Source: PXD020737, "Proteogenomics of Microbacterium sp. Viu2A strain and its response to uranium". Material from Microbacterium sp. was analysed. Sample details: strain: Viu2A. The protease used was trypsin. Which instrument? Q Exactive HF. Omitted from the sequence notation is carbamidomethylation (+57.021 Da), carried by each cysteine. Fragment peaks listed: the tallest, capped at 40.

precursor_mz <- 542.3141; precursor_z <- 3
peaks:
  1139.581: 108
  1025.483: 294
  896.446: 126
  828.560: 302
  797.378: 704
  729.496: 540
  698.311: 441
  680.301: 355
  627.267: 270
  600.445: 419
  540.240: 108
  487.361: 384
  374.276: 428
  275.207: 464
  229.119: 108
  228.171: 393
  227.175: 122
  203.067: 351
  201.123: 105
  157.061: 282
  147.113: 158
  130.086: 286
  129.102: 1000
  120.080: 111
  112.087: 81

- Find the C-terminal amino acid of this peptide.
  Lysine, i.e. K.

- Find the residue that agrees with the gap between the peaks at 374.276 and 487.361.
  Spacing 113.085 -> leucine or isoleucine (L/I), residue mass 113.084.

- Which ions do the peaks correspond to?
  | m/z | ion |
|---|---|
| 129.102 | y1-H2O |
| 797.378 | b8 |
| 275.207 | y2 |
| 698.311 | b7 |
| 374.276 | y3 |
| 600.445 | y5 |
| 228.171 | int VK |
| 487.361 | y4 |
| 680.301 | b7-H2O |
| 203.067 | b2 |
| 828.560 | y7 |
| 1025.483 | b10 |
| 130.086 | y1-NH3 |
| 627.267 | b6 |
| 147.113 | y1 |
| 896.446 | b9 |
| 227.175 | int II |
| 540.240 | b5 |
| 229.119 | int VE |
| 201.123 | int SL |

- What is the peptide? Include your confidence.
  SDSLHSAVVEIIVKK
Confidence in the match: confident

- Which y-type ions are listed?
  y1, y2, y3, y4, y5 and y7.

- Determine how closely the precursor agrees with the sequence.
  By calculation the m/z is 542.3138, which means an error of +0.6 ppm.